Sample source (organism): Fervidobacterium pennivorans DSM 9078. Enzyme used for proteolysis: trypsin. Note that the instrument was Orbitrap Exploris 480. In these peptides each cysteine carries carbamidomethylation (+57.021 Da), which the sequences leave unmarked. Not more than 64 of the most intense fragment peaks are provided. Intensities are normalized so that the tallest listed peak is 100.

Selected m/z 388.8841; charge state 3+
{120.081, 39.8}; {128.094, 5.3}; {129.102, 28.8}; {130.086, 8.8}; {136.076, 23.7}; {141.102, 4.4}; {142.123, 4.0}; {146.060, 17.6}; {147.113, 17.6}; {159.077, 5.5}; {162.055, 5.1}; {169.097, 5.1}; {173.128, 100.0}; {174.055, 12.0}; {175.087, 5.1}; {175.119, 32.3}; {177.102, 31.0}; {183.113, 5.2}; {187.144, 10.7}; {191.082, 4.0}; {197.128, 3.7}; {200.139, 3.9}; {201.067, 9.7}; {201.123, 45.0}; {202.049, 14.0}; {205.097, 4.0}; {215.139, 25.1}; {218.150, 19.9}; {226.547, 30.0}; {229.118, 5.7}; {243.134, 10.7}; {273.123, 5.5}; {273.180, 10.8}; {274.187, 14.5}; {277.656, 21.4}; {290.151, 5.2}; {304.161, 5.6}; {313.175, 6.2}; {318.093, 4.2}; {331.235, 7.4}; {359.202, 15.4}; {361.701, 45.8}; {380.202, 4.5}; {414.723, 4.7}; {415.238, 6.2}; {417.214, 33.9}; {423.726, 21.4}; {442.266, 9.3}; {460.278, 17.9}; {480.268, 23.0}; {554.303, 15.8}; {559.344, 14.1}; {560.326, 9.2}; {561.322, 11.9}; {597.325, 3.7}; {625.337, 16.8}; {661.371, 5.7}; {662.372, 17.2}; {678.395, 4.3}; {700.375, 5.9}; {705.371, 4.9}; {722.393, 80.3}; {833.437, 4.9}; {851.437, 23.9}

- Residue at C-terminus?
  Residue: arginine (R).

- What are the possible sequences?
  {"ISIEPAHLER": "99%"}

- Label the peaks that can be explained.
  175.119	y1+
304.161	y2+
554.303	y4+
277.656	y4++
625.337	y5+
313.175	y5++
722.393	y6+
361.701	y6++
851.437	y7+
201.123	b2+
705.371	y6-NH3+
417.214	y7-H2O++
183.113	b2-H2O+
173.128	a2+
141.102	PA-CO internal
169.097	PA internal
215.139	IE-CO internal
243.134	IE internal

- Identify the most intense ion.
  The peak at m/z 173.128 is a2+: the first 2 residues (IS), charge 1+, minus CO.

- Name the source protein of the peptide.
  L-lysine 2,3-aminomutase (Ferpe_0541, H9UAY6), residues 400 to 409.

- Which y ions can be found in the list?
  y1, y2, y4, y5, y6 and y7.